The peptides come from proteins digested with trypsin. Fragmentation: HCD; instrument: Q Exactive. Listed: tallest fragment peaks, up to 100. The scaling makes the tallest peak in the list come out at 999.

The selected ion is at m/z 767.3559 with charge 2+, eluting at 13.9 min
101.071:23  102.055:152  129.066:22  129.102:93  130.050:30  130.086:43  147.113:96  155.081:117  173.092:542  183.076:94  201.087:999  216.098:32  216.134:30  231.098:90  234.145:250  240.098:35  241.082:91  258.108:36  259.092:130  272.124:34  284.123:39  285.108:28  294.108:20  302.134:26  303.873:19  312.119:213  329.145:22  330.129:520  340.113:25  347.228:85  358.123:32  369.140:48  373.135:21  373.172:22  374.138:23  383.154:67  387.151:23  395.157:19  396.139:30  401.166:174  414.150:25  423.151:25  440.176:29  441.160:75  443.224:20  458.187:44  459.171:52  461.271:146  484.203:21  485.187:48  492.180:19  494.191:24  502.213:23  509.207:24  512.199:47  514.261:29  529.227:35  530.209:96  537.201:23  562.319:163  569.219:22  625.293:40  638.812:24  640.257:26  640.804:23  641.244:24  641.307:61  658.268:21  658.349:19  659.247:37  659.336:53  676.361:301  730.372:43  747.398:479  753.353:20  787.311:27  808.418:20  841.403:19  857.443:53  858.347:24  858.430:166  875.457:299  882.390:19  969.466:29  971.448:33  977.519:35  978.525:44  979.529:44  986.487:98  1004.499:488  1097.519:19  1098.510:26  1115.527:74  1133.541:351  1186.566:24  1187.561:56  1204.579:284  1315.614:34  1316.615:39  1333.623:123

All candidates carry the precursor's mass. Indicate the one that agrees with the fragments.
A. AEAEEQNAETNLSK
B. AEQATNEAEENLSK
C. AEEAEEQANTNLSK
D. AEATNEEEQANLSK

AEEAEEQANTNLSK, option C. Count the b and y ions that match: 13 for A, 7 for B, 19 for C and 8 for D.

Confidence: 99%
Peak assignments: 147.113 y1+; 234.145 y2+; 347.228 y3+; 461.271 y4+; 562.319 y5+; 676.361 y6+; 747.398 y7+; 875.457 y8+; 1004.499 y9+; 1133.541 y10+; 1204.579 y11+; 1333.623 y12+; 201.087 b2+; 330.129 b3+; 401.166 b4+; 530.209 b5+; 659.247 b6+; 787.311 b7+; 858.347 b8+; 129.102 y1-H2O+; 130.086 y1-NH3+; 216.134 y2-H2O+; 658.349 y6-H2O+; 659.336 y6-NH3+; 730.372 y7-NH3+; 857.443 y8-H2O+; 858.430 y8-NH3+; 986.487 y9-H2O+; 1115.527 y10-H2O+; 1186.566 y11-H2O+; 1187.561 y11-NH3+; 1315.614 y12-H2O+; 183.076 b2-H2O+; 312.119 b3-H2O+; 383.154 b4-H2O+; 512.199 b5-H2O+; 641.244 b6-H2O+; 173.092 a2+; 302.134 a3+; 373.172 a4+; 502.213 a5+; 216.098 int NT; 231.098 int EE-CO; 240.098 int EQ-H2O; 241.082 int EE-H2O; 258.108 int EQ; 259.092 int EE; 329.145 int EQA; 369.140 int EEQ-H2O; 387.151 int EEQ; 443.224 int NTNL; 458.187 int AEEQ; 459.171 int EEAE; 101.071 immonium Q; 102.055 immonium E; 1316.615 y12-H2O+ 13C